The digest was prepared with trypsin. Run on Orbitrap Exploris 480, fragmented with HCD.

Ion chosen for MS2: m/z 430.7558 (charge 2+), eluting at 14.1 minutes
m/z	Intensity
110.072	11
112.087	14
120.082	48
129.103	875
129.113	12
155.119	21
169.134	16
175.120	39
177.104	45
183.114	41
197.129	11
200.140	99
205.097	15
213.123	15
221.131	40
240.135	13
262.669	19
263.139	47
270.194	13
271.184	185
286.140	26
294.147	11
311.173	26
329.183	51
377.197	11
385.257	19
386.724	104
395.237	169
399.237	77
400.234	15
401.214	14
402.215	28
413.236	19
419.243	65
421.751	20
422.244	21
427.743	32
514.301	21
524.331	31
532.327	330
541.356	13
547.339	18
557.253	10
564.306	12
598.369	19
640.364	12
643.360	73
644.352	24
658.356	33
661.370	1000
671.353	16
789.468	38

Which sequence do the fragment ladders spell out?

Precursor at m/z 430.7558 and 2+, hence neutral mass 859.497 Da.

Stepping through the y ions from the C-terminus, beginning from water plus a proton (19.018):
y2 263.139: +244.121 = possibly F + P, or L/I + M
y3 419.243: +156.104 = R
y4 532.327: +113.084 = L/I
y5 661.370: +129.043 = E
y6 789.468: +128.098 = K
Last y -> MH+ (whole peptide): 71.04 = A

Reading the b ions from the N-terminus, with a proton (1.007) as the start:
b2 200.140: +199.133 = possibly A + K
b3 329.183: +129.043 = E
b5 598.369: +269.186 = possibly L/I + R
MH+ - H2O - last b ion: 244.12 = possibly F + P, or L/I + M

So far the sequence reads AKELR{244.121}, with masses in place of the unread parts. L is written for L/I.

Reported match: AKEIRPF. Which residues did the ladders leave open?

PF accounts for the 244.121 gap (calc. 244.121).
Whole peptide: calculated 859.492 Da, measured 859.497.

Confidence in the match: 99%
Peak assignments: y(2) at 263.14 | y(3) at 419.24 | y(4) at 532.33 | y(5) at 661.37 | y(6) at 789.47 | y(6) 2+ at 395.24 | b(2) at 200.14 | b(3) at 329.18 | b(5) at 598.37 | y(3)-NH3 at 402.22 | y(5)-H2O at 643.36 | y(6)-NH3 2+ at 386.72 | b(2)-NH3 at 183.11 | b(3)-H2O at 311.17 | b(4)-NH3 2+ at 213.12 | prec-H2O 2+ at 421.75 | prec-NH3 2+ at 422.24 | IR internal at 270.19 | EIR internal at 399.24 | Imm-R-NH3 at 112.09 | Imm-F at 120.08 | Imm-R at 129.11